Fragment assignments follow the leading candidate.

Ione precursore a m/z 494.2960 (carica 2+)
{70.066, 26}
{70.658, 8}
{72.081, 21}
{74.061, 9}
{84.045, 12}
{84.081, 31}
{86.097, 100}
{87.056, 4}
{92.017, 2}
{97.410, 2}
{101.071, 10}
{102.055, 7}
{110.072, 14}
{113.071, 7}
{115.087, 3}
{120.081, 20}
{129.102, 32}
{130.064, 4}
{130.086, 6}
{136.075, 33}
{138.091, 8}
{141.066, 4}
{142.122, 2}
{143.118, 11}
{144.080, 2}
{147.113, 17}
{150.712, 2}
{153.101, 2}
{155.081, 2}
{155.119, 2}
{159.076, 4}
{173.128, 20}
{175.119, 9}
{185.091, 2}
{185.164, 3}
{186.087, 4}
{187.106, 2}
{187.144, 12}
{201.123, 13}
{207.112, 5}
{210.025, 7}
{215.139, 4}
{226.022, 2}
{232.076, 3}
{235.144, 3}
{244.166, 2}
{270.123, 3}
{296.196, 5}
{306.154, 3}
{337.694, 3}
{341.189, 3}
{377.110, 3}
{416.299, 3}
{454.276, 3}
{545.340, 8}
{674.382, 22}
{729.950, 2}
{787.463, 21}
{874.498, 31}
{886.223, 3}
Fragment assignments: 175.12: y1 +R | 416.30: y3 +IK | 545.34: y4 +E | 674.38: y5 +E | 337.69: y5^2+ | 787.46: y6 +L | 874.50: y7 +S | 201.12: b2 +LS | 296.20: b3-H2O | 173.13: a2 | 84.05: imm(E-H2O) | 84.08: imm(K-NH3) | 86.10: imm(L/I) | 102.06: imm(E)
ID: LSLEEIKR
Conf.: secure, 99%
PTMs: none
Formula: C43H78N12O14
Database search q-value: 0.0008
From protein: LysM domain-containing protein (SAMN05444388_105125, A0A1M5NU33)
Location: 438-445
Stretches of unproven order: I6-K7

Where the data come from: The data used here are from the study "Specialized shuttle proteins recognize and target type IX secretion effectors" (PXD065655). Species sampled: Flavobacterium johnsoniae. The sample: strain: CJ1827 (streptomycin-resistant derivative of ATCC 17061); material: cell lysate; medium: Casitone Yeast Extract (CYE); extract: anti-GFP co-immunoprecipitation after DSSO cross-linking. The proteins were cleaved with trypsin. Acquisition instrument: Q Exactive Plus. The peak lists were processed by MaxQuant, which moves fragments of known charge to their 1+ m/z.